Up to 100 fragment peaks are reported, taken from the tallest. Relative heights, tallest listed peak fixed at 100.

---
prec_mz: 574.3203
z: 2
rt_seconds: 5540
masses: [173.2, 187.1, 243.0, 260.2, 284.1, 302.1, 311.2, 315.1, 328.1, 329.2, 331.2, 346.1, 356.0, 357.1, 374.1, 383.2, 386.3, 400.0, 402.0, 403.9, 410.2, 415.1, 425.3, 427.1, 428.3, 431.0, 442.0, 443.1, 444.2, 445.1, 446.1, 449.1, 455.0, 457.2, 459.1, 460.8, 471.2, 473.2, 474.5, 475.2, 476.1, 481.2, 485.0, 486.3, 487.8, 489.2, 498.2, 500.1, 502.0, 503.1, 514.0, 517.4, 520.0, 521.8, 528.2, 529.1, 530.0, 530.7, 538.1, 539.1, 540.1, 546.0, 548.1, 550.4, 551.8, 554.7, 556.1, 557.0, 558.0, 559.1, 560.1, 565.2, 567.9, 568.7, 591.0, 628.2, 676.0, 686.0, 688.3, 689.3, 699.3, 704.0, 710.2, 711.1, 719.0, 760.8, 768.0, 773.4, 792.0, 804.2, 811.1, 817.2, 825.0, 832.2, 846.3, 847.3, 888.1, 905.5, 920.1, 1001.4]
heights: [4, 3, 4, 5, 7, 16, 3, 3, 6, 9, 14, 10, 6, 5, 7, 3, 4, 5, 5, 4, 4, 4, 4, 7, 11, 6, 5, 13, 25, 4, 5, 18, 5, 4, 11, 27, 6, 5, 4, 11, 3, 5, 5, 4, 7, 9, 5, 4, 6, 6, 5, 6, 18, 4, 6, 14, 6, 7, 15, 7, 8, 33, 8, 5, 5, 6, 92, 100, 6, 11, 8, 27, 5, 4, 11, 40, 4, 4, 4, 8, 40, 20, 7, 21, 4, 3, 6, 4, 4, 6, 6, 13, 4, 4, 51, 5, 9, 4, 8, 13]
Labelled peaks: 331.2 = y3, 444.2 = y4, 557.0 = y5, 628.2 = y6, 699.3 = y7, 846.3 = y8, 302.1 = b3, 449.1 = b4, 520.0 = b5, 591.0 = b6, 704.0 = b7, 817.2 = b8, 888.1 = b9, 1001.4 = b10, 243.0 = y2-NH3, 427.1 = y4-NH3, 540.1 = y5-NH3, 431.0 = b4-H2O, 502.0 = b5-H2O, 565.2 = precursor-H2O++, 445.1 = y4 13C, 558.0 = y5 13C, 847.3 = y8 13C
Candidate sequences:
1) DGEFAAIIALK (confidence 99%)
Formula: C53H86N12O16; Precursor mass error: -2.1 ppm; Share of listed intensity explained: 43%; Cleavages seen: 8 of 10; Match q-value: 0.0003; Observed mass: 1146.626 Da; Stretches of unproven order: D1-E3

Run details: enzyme=trypsin. Spectra from Orbitrap Fusion Lumos, fragmentation method CID. The fragment scans are low resolution (about ±0.5 m/z).